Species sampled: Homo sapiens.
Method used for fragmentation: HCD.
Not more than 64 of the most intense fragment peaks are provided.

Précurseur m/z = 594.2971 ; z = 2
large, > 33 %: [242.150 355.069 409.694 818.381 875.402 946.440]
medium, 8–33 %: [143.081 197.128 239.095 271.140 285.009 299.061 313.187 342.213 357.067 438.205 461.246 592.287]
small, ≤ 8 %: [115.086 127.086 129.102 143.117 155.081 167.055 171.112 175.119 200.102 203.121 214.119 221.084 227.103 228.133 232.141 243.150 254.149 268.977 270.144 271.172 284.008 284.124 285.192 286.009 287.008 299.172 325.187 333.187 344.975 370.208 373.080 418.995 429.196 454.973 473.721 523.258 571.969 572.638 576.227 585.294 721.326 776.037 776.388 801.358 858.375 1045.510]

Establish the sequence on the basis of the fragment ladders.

For the precursor at m/z 594.2971 in charge state 2+, the neutral mass is 1186.580 Da.

Reading the y ions from the C-terminus, with water plus a proton (19.018) as the start:
y1 175.119: +156.101 = R
y2 232.141: +57.022 = G
y3 333.187: +101.046 = T
y4 461.246: +128.059 = Q
y5 592.287: +131.041 = M
y6 721.326: +129.039 = E
y7 818.381: +97.055 = P
y8 875.402: +57.021 = G
y9 946.440: +71.038 = A
y10 1045.510: +99.070 = V
From the last y ion up to MH+: 142.08 = maybe A + A

Beginning at a proton (1.007), read the b ions from the N-terminus:
b2 143.081: +142.074 = maybe A + A
b3 242.150: +99.069 = V
b4 313.187: +71.037 = A
b5 370.208: +57.021 = G

Putting the steps together: (142.074 Da)VAGPEMQTGR. This is not a full sequence.

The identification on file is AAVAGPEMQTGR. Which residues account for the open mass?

The gap of 142.074 is AA, calculated 142.074.
Peptide mass: 1186.576 Da (calculated).

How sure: high
Peak labels: 115.086 -> a2, 127.086 -> internal GP-CO, 143.081 -> b2, 143.117 -> internal AV-CO, 155.081 -> internal GP, 171.112 -> internal AV, 175.119 -> y1, 227.103 -> internal PE, 228.133 -> internal VAG, 232.141 -> y2, 242.150 -> b3, 284.124 -> internal GPE, 285.192 -> a4, 299.172 -> internal AVAG, 313.187 -> b4, 325.187 -> internal VAGP, 333.187 -> y3, 342.213 -> a5, 370.208 -> b5, 409.694 -> y7^2, 429.196 -> y8-H2O^2, 438.205 -> y8^2, 461.246 -> y4, 473.721 -> y9^2, 523.258 -> y10^2, 585.294 -> precursor-H2O^2, 592.287 -> y5, 721.326 -> y6, 801.358 -> y7-NH3, 818.381 -> y7, 858.375 -> y8-NH3, 875.402 -> y8, 946.440 -> y9, 1045.510 -> y10